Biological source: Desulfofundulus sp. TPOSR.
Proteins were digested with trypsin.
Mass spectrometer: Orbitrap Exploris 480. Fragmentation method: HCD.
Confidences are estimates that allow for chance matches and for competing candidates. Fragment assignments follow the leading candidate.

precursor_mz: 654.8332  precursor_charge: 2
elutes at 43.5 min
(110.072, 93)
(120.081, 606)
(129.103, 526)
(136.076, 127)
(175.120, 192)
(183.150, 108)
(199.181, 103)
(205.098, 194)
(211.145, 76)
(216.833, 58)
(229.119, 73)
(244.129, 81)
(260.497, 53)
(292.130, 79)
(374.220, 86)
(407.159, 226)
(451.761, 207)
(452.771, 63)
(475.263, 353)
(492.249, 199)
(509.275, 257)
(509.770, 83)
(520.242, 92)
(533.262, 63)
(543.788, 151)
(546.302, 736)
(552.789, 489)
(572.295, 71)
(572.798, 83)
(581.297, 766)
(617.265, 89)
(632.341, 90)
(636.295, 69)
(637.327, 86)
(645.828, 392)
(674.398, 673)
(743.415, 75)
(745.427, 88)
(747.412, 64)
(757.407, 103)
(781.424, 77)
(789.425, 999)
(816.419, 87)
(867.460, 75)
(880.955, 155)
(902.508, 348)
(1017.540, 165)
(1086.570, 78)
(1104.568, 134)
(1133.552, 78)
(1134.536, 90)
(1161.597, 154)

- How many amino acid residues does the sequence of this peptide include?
  12 residues.

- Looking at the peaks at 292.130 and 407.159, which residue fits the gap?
  Delta = 115.029; match: aspartate (D) (residue mass 115.027).

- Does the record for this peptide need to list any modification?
  No modification to report.

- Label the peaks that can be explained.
  175.120: y1, 374.220: y3, 475.263: y4, 546.302: y5, 674.398: y6, 789.425: y7, 902.508: y8, 451.761: y8(2+), 1017.540: y9, 509.275: y9(2+), 1104.568: y10, 552.789: y10(2+), 1161.597: y11, 581.297: y11(2+), 205.098: b2, 292.130: b3, 407.159: b4, 520.242: b5, 1134.536: b11, 1086.570: y10-H2O, 543.788: y10-H2O(2+), 572.295: y11-H2O(2+), 617.265: b6-H2O, 492.249: a5, 645.828: prec-H2O(2+), 229.119: DL internal, 244.129: DK internal, 120.081: F immonium, 572.798: y11-H2O(2+) M+1

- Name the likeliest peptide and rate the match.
  FGSDLDKATQAR
P(correct): 0.99

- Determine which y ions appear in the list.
  y1, y3, y4, y5, y6, y7, y8, y9, y10 and y11.

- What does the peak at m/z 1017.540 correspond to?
  Ion: y9. m/z: 1017.540. Corresponds to the last 9 residues (DLDKATQAR), charge 1+.

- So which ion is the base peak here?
  The peak at m/z 789.425 comes from y7, that is, the last 7 residues (DKATQAR), charge 1+.